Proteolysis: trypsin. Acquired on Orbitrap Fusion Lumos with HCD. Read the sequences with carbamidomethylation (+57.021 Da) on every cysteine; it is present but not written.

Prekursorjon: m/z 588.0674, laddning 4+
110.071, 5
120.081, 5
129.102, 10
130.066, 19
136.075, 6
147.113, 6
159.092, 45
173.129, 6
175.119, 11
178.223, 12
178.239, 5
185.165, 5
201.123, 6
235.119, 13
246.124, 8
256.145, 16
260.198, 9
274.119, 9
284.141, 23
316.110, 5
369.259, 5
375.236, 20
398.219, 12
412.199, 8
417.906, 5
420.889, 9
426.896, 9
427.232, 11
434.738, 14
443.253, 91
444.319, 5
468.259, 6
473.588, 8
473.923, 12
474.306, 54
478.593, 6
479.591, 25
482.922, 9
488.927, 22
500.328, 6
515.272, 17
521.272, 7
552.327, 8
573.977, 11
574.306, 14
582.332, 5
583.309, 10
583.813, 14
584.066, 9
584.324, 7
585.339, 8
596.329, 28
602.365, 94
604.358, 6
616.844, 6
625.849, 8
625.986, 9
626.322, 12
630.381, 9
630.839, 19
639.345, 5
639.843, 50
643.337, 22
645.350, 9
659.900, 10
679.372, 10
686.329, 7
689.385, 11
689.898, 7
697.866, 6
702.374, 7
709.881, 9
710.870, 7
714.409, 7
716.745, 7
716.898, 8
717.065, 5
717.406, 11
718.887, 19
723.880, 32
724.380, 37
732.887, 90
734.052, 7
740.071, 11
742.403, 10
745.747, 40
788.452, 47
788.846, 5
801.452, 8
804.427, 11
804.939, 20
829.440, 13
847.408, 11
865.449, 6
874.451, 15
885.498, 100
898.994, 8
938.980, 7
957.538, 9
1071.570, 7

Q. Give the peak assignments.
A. [(175.119, "y1+"), (375.236, "y3+"), (474.306, "y4+"), (602.365, "y5+"), (788.452, "y6+"), (885.498, "y7+"), (443.253, "y7++"), (1071.570, "y8+"), (804.427, "y13++"), (369.259, "b3+"), (643.337, "b6+"), (742.403, "b7+"), (829.440, "b8+"), (957.538, "b9+"), (596.329, "b11++"), (639.843, "b12++"), (426.896, "b12+++"), (732.887, "b13++"), (488.927, "b13+++"), (521.272, "b14+++"), (874.451, "b15++"), (583.309, "b15+++"), (625.986, "b16+++"), (585.339, "y5-NH3+"), (434.738, "y7-NH3++"), (724.380, "b7-H2O+"), (630.839, "b12-H2O++"), (723.880, "b13-H2O++"), (865.449, "b15-H2O++"), (714.409, "a7+"), (583.813, "p-NH3++++"), (173.129, "int. SL-CO"), (201.123, "int. SL"), (235.119, "int. PH"), (246.124, "int. SW-CO"), (256.145, "int. WP-CO"), (274.119, "int. SW"), (284.141, "int. WP"), (412.199, "int. PWQ"), (110.071, "immonium H"), (159.092, "immonium W"), (427.232, "b12+++ M+1"), (584.066, "p-NH3++++ M+1"), (626.322, "b16+++ M+1")]

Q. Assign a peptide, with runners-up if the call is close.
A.
1) RIVGGCVSKPHSWPWQVSLR 99%

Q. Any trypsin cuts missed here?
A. n = 1; after R1.

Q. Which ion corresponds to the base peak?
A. That's y7+ at m/z 885.498, in other words the last 7 residues (PWQVSLR), charge 1+.